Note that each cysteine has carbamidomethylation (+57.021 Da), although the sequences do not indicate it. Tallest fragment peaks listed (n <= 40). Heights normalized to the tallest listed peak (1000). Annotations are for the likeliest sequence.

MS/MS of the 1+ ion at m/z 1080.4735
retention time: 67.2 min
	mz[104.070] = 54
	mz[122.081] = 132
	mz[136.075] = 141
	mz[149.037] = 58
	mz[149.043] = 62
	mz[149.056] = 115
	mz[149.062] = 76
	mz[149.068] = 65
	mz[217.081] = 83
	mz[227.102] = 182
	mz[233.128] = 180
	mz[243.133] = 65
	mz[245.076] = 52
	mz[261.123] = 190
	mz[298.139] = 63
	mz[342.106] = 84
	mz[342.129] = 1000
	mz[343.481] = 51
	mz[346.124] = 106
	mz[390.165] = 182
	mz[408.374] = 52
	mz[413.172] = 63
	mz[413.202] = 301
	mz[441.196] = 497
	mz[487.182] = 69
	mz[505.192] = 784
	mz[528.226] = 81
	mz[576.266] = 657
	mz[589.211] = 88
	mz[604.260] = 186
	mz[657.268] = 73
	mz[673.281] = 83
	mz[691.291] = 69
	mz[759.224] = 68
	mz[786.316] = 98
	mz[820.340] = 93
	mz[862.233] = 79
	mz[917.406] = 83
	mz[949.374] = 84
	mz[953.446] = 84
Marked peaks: y8 = 917.406, b2 +YP = 261.123, b3 +E = 390.165, b4 +D = 505.192, b5 +V = 604.260, b6 +S = 691.291, b7 +E = 820.340, b8 +E = 949.374, y2-H2O = 243.133, b4-H2O = 487.182, b6-H2O = 673.281, a2 = 233.128, a5 = 576.266, internal-PED = 342.129, internal-SEE = 346.124, internal-PEDV = 441.196, internal-PEDVS = 528.226, internal-PEDVSE = 657.268, Imm-Y = 136.075
What it could be:
1) YPEDVSEEL, 0.99
PTMs: none | Error: +0.3 ppm | Intensity explained: 71% | Backbone bonds with an ion: 8 of 8 | Source protein: Moesin (MSN, P26038) | Protein positions: 85-93 | Species: Homo sapiens | Observed mass: 1079.466 Da

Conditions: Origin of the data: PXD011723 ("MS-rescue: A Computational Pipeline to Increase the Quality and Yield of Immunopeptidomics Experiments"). This one is from Homo sapiens. Enzyme: none (no digestion step). The peptides were measured on Orbitrap Fusion Lumos.